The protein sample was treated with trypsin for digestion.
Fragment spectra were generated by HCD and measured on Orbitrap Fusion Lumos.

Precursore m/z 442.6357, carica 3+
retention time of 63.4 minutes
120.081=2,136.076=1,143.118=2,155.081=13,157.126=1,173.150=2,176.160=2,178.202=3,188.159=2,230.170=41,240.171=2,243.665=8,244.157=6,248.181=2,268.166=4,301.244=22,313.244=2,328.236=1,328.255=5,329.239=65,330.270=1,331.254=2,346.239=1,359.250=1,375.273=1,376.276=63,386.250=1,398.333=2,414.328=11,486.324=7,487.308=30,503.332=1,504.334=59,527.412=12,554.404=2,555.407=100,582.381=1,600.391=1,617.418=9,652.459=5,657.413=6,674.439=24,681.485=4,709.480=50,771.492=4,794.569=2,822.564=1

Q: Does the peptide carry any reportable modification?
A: Yes, the peptide has a TMT 6/10/11-plex tag on the N-terminus and a TMT 6/10/11-plex tag on K8.

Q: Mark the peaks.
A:
y1: 376.276
y2: 504.334
y3: 617.418
y4: 674.439
y5: 771.492
y5 2+: 386.250
b1: 329.239
b3: 555.407
b4: 652.459
b5: 709.480
b6: 822.564
y1-NH3: 359.250
y2-H2O: 486.324
y2-NH3: 487.308
y2-NH3 2+: 244.157
y3-NH3: 600.391
y4-NH3: 657.413
a1: 301.244
a2: 414.328
a3: 527.412
a5: 681.485
a6: 794.569
int. PG: 155.081
int. LPG: 268.166
tag ion: 230.170

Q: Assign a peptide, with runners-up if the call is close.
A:
1) (tmt)-VLLPGLQK(tmt): 99%

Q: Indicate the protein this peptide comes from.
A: Fumarate hydratase, mitochondrial (Fh, P97807), residues 203 to 210.

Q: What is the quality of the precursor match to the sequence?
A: The theoretical m/z is 442.6355, which gives an error of +0.4 ppm.